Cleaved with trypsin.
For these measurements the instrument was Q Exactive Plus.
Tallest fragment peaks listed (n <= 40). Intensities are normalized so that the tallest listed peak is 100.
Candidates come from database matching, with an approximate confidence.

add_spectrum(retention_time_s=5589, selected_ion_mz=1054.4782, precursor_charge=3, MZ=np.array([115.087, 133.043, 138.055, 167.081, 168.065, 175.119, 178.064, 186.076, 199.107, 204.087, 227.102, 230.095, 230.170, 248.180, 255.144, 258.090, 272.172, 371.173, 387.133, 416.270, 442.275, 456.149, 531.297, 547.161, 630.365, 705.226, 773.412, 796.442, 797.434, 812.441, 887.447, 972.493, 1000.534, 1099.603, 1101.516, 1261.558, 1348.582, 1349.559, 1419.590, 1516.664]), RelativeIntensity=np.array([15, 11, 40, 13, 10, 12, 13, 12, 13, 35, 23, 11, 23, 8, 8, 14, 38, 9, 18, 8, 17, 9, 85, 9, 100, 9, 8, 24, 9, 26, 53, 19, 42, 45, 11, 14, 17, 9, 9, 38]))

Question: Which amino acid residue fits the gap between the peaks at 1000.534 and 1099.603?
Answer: The residue matching the gap of 99.069 is valine (V), residue mass 99.068.

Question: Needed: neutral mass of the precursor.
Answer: First m/z − 1.00728, then × 3: 3160.413 Da.

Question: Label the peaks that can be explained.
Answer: immonium C(cam) 133.043 | y1 175.119 | internal PE-CO 199.107 | internal PE 227.102 | internal PC(+57.02)-CO 230.095 | whole tag 230.170 | y2-NH3 255.144 | internal PC(+57.02) 258.090 | y2 272.172 | internal PC(+57.02)I 371.173 | internal PEC(+57.02) 387.133 | b2 416.270 | y4 442.275 | b3 531.297 | internal PEC(+57.02)C(+57.02) 547.161 | b4 630.365 | y7 812.441 | b6 887.447 | b7 1000.534 | b8 1099.603 | y9 1101.516 | y10 1261.558 | y11 1348.582 | y13 1516.664

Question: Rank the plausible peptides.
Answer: (+229.16)-SVDVPC(+57.02)IVPEC(+57.02)C(+57.02)PASC(+57.02)EC(+57.02)PLC(+57.02)GLPR (confidence 99%)

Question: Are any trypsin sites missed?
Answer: Missed cleavages: none.